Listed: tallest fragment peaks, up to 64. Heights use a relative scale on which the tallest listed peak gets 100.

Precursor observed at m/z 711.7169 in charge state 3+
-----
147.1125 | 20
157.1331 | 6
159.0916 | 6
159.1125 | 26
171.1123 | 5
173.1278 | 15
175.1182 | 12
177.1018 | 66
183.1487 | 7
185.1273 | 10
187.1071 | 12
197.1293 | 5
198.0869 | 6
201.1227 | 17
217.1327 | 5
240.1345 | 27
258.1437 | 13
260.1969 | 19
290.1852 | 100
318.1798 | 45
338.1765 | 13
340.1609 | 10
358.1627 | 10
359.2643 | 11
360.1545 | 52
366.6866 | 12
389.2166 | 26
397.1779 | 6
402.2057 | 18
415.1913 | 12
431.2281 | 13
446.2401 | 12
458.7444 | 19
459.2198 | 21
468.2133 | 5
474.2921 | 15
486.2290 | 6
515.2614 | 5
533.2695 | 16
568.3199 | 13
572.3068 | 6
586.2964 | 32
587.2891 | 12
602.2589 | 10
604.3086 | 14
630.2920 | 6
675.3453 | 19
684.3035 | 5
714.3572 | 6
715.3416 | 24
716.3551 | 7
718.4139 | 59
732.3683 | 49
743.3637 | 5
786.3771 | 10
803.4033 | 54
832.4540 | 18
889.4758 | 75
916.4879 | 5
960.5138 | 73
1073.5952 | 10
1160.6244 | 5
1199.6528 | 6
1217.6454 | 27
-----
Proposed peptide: (cam)-FLAGSAAGAIGSIAGNPFDVLK
Conf.: fair, 70%
Precursor neutral mass: 2132.129 Da
Marked peaks: 147.1125 (y1), 260.1969 (y2), 359.2643 (y3), 474.2921 (y4), 718.4139 (y6), 832.4540 (y7), 889.4758 (y8), 960.5138 (y9), 1073.5952 (y10), 1160.6244 (y11), 1217.6454 (y12), 318.1798 (b2), 389.2166 (b3), 446.2401 (b4), 533.2695 (b5), 604.3086 (b6), 675.3453 (b7), 732.3683 (b8), 803.4033 (b9), 916.4879 (b10), 572.3068 (y11-17^2), 515.2614 (b5-18), 586.2964 (b6-18), 714.3572 (b8-18), 177.1018 (a1), 290.1852 (a2), 157.1331 (internal LA-28), 171.1123 (internal IG), 173.1278 (internal SI-28), 185.1273 (internal LA), 201.1227 (internal SI), 240.1345 (internal IGS-18), 258.1437 (internal IGS), 340.1609 (internal AGNP), 360.1545 (internal PFD), 459.2198 (internal PFDV)

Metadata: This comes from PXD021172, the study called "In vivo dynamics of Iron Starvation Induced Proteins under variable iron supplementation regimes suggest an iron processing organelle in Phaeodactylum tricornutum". Species sampled: Phaeodactylum tricornutum. Sample conditions: material: cells. The digestion used trypsin. The peptides were measured on Q Exactive Plus.